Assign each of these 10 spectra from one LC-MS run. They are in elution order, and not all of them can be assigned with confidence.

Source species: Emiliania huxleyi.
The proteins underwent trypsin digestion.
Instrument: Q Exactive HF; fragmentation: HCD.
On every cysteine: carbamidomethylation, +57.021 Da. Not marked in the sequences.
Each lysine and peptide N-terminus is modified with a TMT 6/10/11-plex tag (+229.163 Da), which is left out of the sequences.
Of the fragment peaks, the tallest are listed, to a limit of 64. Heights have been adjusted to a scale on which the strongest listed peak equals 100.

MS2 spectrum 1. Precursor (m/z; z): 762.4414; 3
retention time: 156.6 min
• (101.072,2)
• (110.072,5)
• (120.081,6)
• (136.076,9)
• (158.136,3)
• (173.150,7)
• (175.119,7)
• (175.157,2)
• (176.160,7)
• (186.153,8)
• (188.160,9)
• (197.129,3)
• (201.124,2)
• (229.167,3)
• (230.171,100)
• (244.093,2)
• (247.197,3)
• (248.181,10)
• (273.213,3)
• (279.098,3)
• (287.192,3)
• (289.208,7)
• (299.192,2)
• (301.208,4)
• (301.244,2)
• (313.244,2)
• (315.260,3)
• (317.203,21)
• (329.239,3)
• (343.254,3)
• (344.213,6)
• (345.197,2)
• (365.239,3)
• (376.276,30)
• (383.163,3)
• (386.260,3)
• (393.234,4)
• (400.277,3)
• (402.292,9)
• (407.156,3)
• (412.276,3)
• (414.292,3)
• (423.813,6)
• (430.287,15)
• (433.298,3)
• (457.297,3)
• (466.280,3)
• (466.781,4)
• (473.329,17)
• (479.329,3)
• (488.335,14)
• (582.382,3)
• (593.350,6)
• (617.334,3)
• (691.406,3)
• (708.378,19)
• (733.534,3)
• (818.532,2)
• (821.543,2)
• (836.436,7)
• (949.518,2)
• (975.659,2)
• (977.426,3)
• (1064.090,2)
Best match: SIYDQISSADELKK isolated at M+1
Confidence: confident
Modified residues: only the fixed ones
Elemental formula: C93[13C]12H173N20[15N]3O32
Theoretical neutral mass: 2283.2931 Da
Bond coverage: 10 of 13
Fragment matches: 376.276 y1, 733.534 y2, 423.813 y3++, 975.659 y4, 488.335 y4++, 317.203 b1, 430.287 b2, 593.350 b3, 708.378 b4, 836.436 b5, 949.518 b6, 479.329 y4-H2O++, 412.276 b2-H2O, 289.208 a1, 402.292 a2, 407.156 internal YDQ, 101.072 immonium Q, 136.076 immonium Y, 230.171 cleaved tag

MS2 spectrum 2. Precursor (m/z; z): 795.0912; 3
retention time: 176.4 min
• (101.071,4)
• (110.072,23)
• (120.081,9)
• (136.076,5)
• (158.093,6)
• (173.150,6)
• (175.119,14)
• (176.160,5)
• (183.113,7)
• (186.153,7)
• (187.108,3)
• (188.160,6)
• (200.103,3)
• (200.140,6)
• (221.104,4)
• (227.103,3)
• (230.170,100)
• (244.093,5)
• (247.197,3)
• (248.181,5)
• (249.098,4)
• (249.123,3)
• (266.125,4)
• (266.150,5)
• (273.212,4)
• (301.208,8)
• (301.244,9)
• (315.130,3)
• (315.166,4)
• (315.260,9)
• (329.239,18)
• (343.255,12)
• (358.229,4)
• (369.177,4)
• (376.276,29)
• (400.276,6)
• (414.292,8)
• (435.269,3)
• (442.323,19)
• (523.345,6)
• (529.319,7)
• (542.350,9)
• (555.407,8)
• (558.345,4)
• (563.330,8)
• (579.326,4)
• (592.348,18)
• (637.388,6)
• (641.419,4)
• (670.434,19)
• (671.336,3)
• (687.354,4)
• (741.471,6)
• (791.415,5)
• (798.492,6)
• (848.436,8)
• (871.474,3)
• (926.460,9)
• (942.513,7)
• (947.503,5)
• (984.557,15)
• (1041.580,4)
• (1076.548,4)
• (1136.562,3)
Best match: AVEFDGVEHQVAALAQQNAR isolated at M+1
Confidence: probable
Modified residues: only the fixed ones
Elemental formula: C100[13C]4H165N30[15N]O33
Theoretical neutral mass: 2381.2291 Da
Bond coverage: 12 of 19
Fragment matches: 175.119 y1, 687.354 y6, 871.474 y8, 942.513 y9, 1041.580 y10, 301.208 b1, 400.276 b2, 529.319 b3, 791.415 b5, 848.436 b6, 947.503 b7, 1076.548 b8, 671.336 b10++, 158.093 y1-NH3, 273.212 a1, 101.071 immonium Q, 110.072 immonium H, 120.081 immonium F, 230.170 cleaved tag

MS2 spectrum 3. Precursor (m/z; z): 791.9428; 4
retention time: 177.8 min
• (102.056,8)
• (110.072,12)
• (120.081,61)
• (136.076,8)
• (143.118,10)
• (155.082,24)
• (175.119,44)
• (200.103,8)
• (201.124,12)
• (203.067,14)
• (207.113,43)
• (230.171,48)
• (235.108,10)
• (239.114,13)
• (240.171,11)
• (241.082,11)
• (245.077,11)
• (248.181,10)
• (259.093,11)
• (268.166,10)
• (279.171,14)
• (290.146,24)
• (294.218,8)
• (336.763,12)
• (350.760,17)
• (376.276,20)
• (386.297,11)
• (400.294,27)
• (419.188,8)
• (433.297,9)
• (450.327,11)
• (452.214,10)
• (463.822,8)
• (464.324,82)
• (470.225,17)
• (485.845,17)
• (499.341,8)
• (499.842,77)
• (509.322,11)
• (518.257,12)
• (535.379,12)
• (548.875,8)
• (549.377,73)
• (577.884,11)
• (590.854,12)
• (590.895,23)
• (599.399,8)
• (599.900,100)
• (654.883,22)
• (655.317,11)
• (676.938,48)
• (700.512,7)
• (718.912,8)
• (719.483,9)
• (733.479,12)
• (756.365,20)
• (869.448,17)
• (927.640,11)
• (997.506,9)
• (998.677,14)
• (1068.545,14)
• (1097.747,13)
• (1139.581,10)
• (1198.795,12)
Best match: KLVQAVTPGISDEEVAAQITHVEDR isolated at M+1
Confidence: confident
Modified residues: only the fixed ones
Elemental formula: C132[13C]8H233N35[15N]2O45
Theoretical neutral mass: 3162.7290 Da
Bond coverage: 19 of 24
Fragment matches: 175.119 y1, 290.146 y2, 419.188 y3, 518.257 y4, 655.317 y5, 756.365 y6, 869.448 y7, 997.506 y8, 1068.545 y9, 1139.581 y10, 294.218 b1++, 700.512 b2, 350.760 b2++, 400.294 b3++, 927.640 b4, 464.324 b4++, 998.677 b5, 499.842 b5++, 1097.747 b6, 549.377 b6++, 1198.795 b7, 599.900 b7++, 676.938 b9++, 733.479 b10++, 590.895 b7-H2O++, 155.082 internal PG, 200.103 internal QA, 201.124 internal VT, 203.067 internal SD, 239.114 internal TH, 241.082 internal EE-H2O, 245.077 internal DE, 259.093 internal EE, 268.166 internal PGI, 470.225 internal PGISD, 102.056 immonium E, 110.072 immonium H, 230.171 cleaved tag

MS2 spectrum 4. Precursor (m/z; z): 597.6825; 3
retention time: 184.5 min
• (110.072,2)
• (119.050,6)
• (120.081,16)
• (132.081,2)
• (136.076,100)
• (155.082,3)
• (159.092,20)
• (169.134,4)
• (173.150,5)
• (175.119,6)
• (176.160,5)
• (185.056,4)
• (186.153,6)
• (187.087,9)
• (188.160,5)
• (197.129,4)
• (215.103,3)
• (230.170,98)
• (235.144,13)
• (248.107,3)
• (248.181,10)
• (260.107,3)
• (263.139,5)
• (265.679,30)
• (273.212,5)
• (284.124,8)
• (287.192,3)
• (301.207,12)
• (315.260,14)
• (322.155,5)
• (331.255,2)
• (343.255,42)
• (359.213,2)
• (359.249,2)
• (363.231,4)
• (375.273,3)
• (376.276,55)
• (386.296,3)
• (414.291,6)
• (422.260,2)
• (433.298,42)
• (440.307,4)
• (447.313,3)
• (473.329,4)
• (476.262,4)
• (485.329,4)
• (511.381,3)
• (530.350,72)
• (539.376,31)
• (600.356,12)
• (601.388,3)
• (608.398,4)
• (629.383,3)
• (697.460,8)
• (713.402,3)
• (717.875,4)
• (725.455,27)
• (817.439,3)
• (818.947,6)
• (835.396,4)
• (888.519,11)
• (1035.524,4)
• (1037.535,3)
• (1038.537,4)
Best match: IPVWYVDSAPGK isolated at M+1
Confidence: confident
Modified residues: only the fixed ones
Elemental formula: C80[13C]8H134N16[15N]2O21
Theoretical neutral mass: 1789.0180 Da
Bond coverage: 9 of 11
Fragment matches: 376.276 y1, 433.298 y2, 530.350 y3, 265.679 y3++, 601.388 y4, 343.255 b1, 440.307 b2, 539.376 b3, 725.455 b4, 888.519 b5, 359.249 y1-NH3, 315.260 a1, 511.381 a3, 697.460 a4, 155.082 internal PG, 169.134 internal PV-CO, 197.129 internal PV, 215.103 internal VD, 235.144 internal YV-CO, 263.139 internal YV, 136.076 immonium Y, 159.092 immonium W, 230.170 cleaved tag

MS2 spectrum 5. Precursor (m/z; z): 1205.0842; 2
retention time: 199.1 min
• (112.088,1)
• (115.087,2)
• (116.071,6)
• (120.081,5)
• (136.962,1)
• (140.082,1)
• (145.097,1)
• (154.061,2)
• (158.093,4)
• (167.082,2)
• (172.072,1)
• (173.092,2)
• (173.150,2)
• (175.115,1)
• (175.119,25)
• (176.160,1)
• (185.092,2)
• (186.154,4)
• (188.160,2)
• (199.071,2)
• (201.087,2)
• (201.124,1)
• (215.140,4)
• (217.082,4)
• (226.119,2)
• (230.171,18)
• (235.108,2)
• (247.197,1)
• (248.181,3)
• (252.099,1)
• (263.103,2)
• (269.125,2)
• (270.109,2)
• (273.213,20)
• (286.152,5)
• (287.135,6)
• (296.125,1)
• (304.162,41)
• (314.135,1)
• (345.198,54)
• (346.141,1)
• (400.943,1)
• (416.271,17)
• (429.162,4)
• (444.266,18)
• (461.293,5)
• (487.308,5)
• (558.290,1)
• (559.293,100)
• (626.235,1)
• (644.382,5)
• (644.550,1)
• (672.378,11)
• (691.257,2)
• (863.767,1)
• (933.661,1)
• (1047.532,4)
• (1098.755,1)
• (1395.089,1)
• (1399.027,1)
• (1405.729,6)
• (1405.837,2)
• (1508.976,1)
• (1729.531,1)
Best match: DVDLPSEDFDTAELTLDER
Confidence: likely
Fragment matches: 175.119 y1, 304.162 y2, 1047.532 y9, 345.198 b1, 444.266 b2, 559.293 b3, 672.378 b4, 158.093 y1-NH3, 286.152 y2-H2O, 287.135 y2-NH3, 416.271 a2, 644.382 a4, 145.097 internal TA-CO, 167.082 internal PS-H2O, 173.092 internal TA, 185.092 internal PS, 199.071 internal SE-H2O, 201.087 internal AE, 215.140 internal LT, 217.082 internal SE, 235.108 internal DF-CO, 263.103 internal DF, 296.125 internal PSE-H2O, 314.135 internal PSE, 429.162 internal PSED, 691.257 internal PSEDFD, 112.088 immonium R-NH3, 120.081 immonium F, 230.171 cleaved tag

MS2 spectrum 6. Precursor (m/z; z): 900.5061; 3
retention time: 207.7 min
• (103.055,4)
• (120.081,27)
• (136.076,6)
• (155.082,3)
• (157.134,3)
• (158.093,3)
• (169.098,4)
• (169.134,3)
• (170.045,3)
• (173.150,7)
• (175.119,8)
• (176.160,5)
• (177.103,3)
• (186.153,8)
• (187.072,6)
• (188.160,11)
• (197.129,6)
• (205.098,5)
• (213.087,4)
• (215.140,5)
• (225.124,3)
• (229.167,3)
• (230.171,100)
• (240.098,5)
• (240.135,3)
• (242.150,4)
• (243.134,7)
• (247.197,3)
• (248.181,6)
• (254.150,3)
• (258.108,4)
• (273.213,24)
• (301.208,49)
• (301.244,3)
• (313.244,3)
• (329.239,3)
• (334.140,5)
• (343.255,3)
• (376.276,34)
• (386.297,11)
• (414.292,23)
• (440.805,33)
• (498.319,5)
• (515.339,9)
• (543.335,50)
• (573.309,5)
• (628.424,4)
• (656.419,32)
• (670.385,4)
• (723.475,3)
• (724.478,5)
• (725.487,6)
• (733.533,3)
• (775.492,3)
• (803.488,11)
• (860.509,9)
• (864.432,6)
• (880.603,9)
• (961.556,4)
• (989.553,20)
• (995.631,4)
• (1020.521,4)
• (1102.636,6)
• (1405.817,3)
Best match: AIELFGEIQENTEDFKK isolated at M+1
Confidence: confident
Modified residues: only the fixed ones
Elemental formula: C114[13C]12H199N24[15N]3O37
Theoretical neutral mass: 2697.4834 Da
Bond coverage: 13 of 16
Fragment matches: 376.276 y1, 733.533 y2, 880.603 y3, 440.805 y3++, 995.631 y4, 498.319 y4++, 670.385 y7++, 301.208 b1, 414.292 b2, 543.335 b3, 656.419 b4, 803.488 b5, 860.509 b6, 989.553 b7, 1102.636 b8, 273.213 a1, 386.297 a2, 515.339 a3, 628.424 a4, 775.492 a5, 961.556 a7, 177.103 internal FG-CO, 187.072 internal GE, 205.098 internal FG, 215.140 internal IE-CO, 225.124 internal IE-H2O, 240.098 internal QE-H2O, 242.150 internal IQ, 243.134 internal IE, 258.108 internal QE, 334.140 internal FGE, 120.081 immonium F, 230.171 cleaved tag

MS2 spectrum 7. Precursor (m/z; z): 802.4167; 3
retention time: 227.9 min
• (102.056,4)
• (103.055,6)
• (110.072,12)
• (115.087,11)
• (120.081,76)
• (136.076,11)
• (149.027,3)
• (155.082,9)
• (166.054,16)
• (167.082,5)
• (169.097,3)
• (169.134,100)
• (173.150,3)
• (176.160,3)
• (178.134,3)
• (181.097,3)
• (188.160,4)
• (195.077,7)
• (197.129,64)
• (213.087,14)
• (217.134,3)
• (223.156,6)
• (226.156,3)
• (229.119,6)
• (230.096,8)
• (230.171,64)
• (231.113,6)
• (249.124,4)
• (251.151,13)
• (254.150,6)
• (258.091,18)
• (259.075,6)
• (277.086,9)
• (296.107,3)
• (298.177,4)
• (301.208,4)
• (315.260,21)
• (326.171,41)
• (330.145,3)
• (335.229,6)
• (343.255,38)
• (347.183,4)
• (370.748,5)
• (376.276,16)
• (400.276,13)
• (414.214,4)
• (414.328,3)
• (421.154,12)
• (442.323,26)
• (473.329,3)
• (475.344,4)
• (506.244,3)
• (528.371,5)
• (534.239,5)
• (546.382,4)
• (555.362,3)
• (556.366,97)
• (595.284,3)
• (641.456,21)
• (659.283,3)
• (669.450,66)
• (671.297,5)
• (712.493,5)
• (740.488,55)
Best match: IVNLAPVEFPCYIHLNEM(ox) isolated at M+1
Confidence: likely
Fragment matches: 166.054 y1, 659.283 y5, 330.145 y5++, 343.255 b1, 442.323 b2, 556.366 b3, 669.450 b4, 740.488 b5, 277.086 y2-H2O, 595.284 y5-CH4SO, 315.260 a1, 414.328 a2, 528.371 a3, 641.456 a4, 712.493 a5, 169.097 internal AP, 169.134 internal PV-CO, 197.129 internal PV, 223.156 internal IH-CO, 229.119 internal VE, 230.096 internal PC-CO, 251.151 internal IH, 258.091 internal PC, 326.171 internal PVE, 414.214 internal YIH, 421.154 internal PCY, 534.239 internal PCYI, 671.297 internal PCYIH, 102.056 immonium E, 110.072 immonium H, 120.081 immonium F, 136.076 immonium Y, 230.171 cleaved tag

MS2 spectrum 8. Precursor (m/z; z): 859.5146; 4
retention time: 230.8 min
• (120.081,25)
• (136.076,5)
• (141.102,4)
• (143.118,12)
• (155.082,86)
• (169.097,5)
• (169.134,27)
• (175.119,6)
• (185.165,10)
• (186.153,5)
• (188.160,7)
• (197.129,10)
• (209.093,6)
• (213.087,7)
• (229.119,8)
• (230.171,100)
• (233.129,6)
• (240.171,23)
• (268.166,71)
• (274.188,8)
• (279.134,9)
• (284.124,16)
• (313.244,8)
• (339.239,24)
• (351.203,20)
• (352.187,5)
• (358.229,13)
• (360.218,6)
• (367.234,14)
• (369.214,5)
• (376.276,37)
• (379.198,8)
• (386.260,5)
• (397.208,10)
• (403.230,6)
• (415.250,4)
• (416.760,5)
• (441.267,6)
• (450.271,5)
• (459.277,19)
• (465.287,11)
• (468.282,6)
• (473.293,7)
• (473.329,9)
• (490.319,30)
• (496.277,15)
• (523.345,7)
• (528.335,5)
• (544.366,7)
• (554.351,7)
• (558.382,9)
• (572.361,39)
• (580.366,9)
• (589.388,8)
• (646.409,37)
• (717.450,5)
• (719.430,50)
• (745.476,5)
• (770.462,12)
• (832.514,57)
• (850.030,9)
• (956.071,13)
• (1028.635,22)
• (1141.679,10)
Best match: QTIFLPVPGLVEPDSLKPADLVGVNK isolated at M+1
Confidence: confident
Modified residues: only the fixed ones
Elemental formula: C151[13C]12H268N33[15N]3O43
Theoretical neutral mass: 3433.0205 Da
Bond coverage: 15 of 25
Fragment matches: 376.276 y1, 490.319 y2, 589.388 y3, 646.409 y4, 745.476 y5, 1141.679 y9, 850.030 y12++, 956.071 y14++, 770.462 y18+++, 358.229 b1, 459.277 b2, 572.361 b3, 719.430 b4, 832.514 b5, 1028.635 b7, 473.293 y2-NH3, 441.267 b2-H2O, 554.351 b3-H2O, 544.366 a3, 268.166 internal PGL, 284.124 internal PAD, 351.203 internal PVPG, 367.234 internal VPGL, 397.208 internal PADL, 496.277 internal PGLVE, 558.382 internal SLK, 120.081 immonium F, 230.171 cleaved tag

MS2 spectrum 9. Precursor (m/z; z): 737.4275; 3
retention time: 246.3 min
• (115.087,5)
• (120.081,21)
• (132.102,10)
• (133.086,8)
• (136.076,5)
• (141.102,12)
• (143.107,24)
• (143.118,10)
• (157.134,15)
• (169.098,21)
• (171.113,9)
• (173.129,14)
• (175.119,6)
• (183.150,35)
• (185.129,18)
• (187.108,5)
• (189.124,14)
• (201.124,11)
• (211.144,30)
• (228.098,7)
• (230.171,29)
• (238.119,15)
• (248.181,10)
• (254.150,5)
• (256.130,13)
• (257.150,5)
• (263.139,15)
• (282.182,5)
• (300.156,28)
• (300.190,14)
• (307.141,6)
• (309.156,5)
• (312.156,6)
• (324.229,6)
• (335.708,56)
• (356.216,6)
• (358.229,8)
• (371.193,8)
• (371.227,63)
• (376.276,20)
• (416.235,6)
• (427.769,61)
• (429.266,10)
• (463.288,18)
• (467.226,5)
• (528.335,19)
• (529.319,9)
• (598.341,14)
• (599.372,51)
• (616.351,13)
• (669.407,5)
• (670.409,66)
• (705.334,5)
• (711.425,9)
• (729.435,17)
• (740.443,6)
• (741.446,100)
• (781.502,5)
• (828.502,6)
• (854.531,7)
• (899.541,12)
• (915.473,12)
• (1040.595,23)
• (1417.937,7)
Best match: QAVAAALADLALPASSAASIGL
Confidence: probable
Modified residues: only the fixed ones
Elemental formula: C95[13C]4H169N24[15N]O31
Theoretical neutral mass: 2209.2521 Da
Bond coverage: 10 of 21
Fragment matches: 132.102 y1, 189.124 y2, 358.229 b1, 429.266 b2, 528.335 b3, 599.372 b4, 670.409 b5, 741.446 b6, 854.531 b7, 1040.595 b9, 171.113 y2-H2O, 371.227 y4-H2O, 238.119 internal PAS-H2O, 256.130 internal PAS, 282.182 internal ALP, 300.156 internal LAD, 371.193 internal ALAD, 230.171 cleaved tag

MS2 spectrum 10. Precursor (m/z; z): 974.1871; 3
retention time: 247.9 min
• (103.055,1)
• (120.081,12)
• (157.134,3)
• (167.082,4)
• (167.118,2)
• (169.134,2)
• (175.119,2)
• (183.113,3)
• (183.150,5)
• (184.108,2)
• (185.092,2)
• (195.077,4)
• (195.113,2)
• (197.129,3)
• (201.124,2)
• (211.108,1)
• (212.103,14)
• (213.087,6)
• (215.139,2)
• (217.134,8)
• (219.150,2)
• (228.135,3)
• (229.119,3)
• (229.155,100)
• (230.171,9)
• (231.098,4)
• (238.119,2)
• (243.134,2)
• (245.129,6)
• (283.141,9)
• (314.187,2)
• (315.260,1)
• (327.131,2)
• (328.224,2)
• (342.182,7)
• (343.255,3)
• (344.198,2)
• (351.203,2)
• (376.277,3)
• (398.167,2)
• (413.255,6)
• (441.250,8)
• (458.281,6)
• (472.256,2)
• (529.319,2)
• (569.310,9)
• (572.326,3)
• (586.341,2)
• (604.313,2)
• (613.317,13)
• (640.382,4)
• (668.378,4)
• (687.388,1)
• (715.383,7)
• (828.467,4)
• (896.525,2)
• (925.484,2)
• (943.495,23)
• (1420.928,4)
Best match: IDAGEIDPNALETEVIDPPFVQVPL
Confidence: probable
Modified residues: only the fixed ones
Elemental formula: C130[13C]4H211N28[15N]O43
Theoretical neutral mass: 2919.5320 Da
Bond coverage: 10 of 24
Fragment matches: 229.155 y2, 328.224 y3, 896.525 y8, 343.255 b1, 458.281 b2, 529.319 b3, 586.341 b4, 715.383 b5, 828.467 b6, 943.495 b7, 925.484 b7-H2O, 315.260 a1, 687.388 a5, 167.118 internal PP-CO, 169.134 internal VP-CO, 184.108 internal PN-CO, 185.092 internal DP-CO, 195.113 internal PP, 197.129 internal VP, 201.124 internal ID-CO, 212.103 internal PN, 213.087 internal DP, 215.139 internal EI-CO, 217.134 internal PF-CO, 228.135 internal VQ, 229.119 internal ID, 231.098 internal ET, 243.134 internal EI, 245.129 internal PF, 283.141 internal PNA, 327.131 internal DPN, 342.182 internal PPF, 344.198 internal PFV, 398.167 internal DPNA, 441.250 internal PPFV, 472.256 internal PFVQ, 569.310 internal PPFVQ, 668.378 internal PPFVQV, 120.081 immonium F, 230.171 cleaved tag